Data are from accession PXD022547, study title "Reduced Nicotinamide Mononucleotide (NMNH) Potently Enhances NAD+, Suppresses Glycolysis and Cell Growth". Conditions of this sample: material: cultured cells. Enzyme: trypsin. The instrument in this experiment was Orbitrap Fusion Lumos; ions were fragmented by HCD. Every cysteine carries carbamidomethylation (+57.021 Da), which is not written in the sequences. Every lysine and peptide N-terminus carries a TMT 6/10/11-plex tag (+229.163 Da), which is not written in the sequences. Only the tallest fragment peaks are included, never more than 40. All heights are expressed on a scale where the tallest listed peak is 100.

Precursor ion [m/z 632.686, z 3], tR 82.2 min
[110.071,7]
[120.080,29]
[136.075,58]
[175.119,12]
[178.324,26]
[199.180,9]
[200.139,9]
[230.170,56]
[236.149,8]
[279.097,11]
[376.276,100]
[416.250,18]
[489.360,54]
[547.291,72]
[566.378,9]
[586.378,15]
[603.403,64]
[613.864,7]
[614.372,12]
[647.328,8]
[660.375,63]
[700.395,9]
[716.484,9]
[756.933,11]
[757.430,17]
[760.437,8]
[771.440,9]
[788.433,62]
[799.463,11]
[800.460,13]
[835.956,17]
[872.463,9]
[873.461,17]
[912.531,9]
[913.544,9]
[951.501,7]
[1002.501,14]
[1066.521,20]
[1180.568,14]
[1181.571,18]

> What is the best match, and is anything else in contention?
WMIQYN[Deamidated]NLNLK
Certainty: 0.90
Alternative assignments: WMIQYNN[Deamidated]LNLK (confidence 0.05)
The site of the modification is ambiguous.

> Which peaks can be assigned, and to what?
136.075 -> Y immonium; 230.170 -> tag ion; 279.097 -> int YN[Deamidated]; 376.276 -> y1; 416.250 -> b1; 489.360 -> y2; 547.291 -> b2; 586.378 -> y3-NH3; 603.403 -> y3; 660.375 -> b3; 716.484 -> y4; 760.437 -> a4; 788.433 -> b4; 951.501 -> b5; 1066.521 -> b6; 1180.568 -> b7; 1181.571 -> b7 M+1